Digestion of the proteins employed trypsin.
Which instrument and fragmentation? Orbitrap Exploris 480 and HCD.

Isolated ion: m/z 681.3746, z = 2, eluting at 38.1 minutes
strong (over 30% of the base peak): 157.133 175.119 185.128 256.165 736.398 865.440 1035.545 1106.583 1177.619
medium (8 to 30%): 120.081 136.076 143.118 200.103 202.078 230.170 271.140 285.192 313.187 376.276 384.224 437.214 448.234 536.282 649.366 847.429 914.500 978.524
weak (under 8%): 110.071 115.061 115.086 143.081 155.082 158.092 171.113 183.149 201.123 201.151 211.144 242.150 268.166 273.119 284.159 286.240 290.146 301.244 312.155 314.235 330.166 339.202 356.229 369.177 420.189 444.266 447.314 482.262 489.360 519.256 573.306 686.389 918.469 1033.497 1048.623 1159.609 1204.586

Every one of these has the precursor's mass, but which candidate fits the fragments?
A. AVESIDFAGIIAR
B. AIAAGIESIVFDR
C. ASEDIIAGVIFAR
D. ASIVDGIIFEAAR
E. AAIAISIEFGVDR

B, namely AIAAGIESIVFDR.

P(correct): 0.99
Fragment assignments: {"115.09": "int. AA-CO", "120.08": "imm F", "143.08": "int. AA", "143.12": "int. GI-CO", "157.13": "a(2)", "158.09": "y(1)-NH3", "171.11": "int. GI", "175.12": "y(1)", "185.13": "b(2)", "200.10": "int. AAG", "201.12": "int. SI", "242.15": "int. AGI", "256.17": "b(3)", "273.12": "y(2)-NH3", "290.15": "y(2)", "312.16": "int. IES-H2O", "313.19": "int. IAAG", "330.17": "int. IES", "356.23": "a(5)", "384.22": "b(5)", "420.19": "y(3)-NH3", "437.21": "y(3)", "519.26": "y(4)-NH3", "536.28": "y(4)", "649.37": "y(5)", "736.40": "y(6)", "847.43": "y(7)-H2O", "865.44": "y(7)", "978.52": "y(8)", "1035.55": "y(9)", "1106.58": "y(10)", "1159.61": "y(11)-H2O", "1177.62": "y(11)"}